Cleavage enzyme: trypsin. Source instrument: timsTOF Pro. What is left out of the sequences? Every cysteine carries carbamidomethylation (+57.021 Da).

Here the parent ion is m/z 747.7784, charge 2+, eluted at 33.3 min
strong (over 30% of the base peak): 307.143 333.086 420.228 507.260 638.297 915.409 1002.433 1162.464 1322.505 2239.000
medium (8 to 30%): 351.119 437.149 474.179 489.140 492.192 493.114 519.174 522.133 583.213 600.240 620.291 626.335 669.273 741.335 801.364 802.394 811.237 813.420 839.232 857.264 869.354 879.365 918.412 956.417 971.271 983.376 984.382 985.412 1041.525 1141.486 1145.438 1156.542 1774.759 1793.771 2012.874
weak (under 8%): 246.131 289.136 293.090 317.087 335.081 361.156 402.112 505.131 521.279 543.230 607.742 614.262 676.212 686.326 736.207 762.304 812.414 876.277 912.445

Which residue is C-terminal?
K (lysine).

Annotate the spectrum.
307.14 y2 | 333.09 b3 | 361.16 int(SLC) | 420.23 y3 | 492.19 int(MSLC) | 493.11 b4 | 507.26 y4 | 620.29 y5-H2O | 638.30 y5 | 801.36 y6 | 839.23 b7-H2O | 857.26 b7 | 915.41 y7 | 971.27 b8-NH3 | 985.41 y8-NH3 | 1002.43 y8 | 1145.44 y9-NH3 | 1162.46 y9 | 1322.51 y10

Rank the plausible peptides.
GDCCSNYMSLCK - very strong, 99%

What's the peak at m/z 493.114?
The ion at m/z 493.114 is b4, corresponding to the first 4 residues (GDCC), charge 1+.

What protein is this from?
Ectonucleotide pyrophosphatase/phosphodiesterase 2 (LOC116055694, A0A8C9XMB3, Sander lucioperca), residues 122 to 133.

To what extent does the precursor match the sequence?
The computed m/z is 747.7776; the error is therefore +1.0 ppm.